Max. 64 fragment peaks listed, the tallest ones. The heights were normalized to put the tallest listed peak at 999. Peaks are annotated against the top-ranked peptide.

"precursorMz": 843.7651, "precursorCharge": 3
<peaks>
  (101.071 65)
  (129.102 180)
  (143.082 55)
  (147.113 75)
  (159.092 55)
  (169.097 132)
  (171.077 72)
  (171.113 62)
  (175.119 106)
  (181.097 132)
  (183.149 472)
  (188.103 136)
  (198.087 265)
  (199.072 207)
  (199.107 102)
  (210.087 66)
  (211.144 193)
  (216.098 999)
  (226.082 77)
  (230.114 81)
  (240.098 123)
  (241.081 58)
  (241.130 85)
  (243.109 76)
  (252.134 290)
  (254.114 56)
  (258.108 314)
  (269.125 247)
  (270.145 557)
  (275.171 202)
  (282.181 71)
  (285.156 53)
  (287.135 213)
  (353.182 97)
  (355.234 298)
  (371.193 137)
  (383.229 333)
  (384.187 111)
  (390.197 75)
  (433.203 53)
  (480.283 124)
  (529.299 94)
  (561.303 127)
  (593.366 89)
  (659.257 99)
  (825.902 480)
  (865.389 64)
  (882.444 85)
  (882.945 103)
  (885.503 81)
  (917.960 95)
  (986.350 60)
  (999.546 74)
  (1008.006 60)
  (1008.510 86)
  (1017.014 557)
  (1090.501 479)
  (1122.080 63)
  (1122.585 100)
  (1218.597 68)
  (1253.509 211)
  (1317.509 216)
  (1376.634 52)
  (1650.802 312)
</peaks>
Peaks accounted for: {"101.071": "immonium Q", "129.102": "y1-H2O+", "147.113": "y1+", "169.097": "internal AP", "171.113": "internal PT-CO", "181.097": "internal PT-H2O", "183.149": "internal PI-CO", "188.103": "a2+", "198.087": "b2-H2O+", "199.072": "b2-NH3+", "199.107": "internal PT", "211.144": "internal PI", "216.098": "b2+", "252.134": "internal TAP-H2O", "269.125": "b3-H2O+", "270.145": "internal TAP", "275.171": "y3+", "282.181": "internal API", "287.135": "b3+", "383.229": "internal TAPI", "384.187": "b4+", "390.197": "y4+", "433.203": "y9++", "480.283": "internal PIPTA", "561.303": "internal PSTFK", "593.366": "internal PIPTAL", "825.902": "y16++", "865.389": "y9+", "882.444": "y17++", "882.945": "y17++ 13C", "917.960": "y18++", "1008.006": "y20-H2O++", "1008.510": "y20-H2O++ 13C", "1017.014": "y20++", "1090.501": "y11+", "1122.080": "y22++", "1122.585": "y22++ 13C", "1218.597": "y12+", "1650.802": "y16+"}
Peptide: NTAPIPTALPSTFKPQGTTSEDGAK, high
PTMs: none
Formula: C110H177N29O39
Theoretical neutral mass: 2528.2758 Da
Precursor error: -0.9 ppm
Share of listed intensity explained: 75%
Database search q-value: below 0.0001
Neutral mass: 2528.273 Da
Order taken from the database: N1-T2, P6-T7, P10-F13, P15-Q16, G17-E21, G23-A24

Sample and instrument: Sample species: Drosophila melanogaster. The enzyme used for digestion was trypsin. Note that the data were acquired on Q Exactive with HCD fragmentation.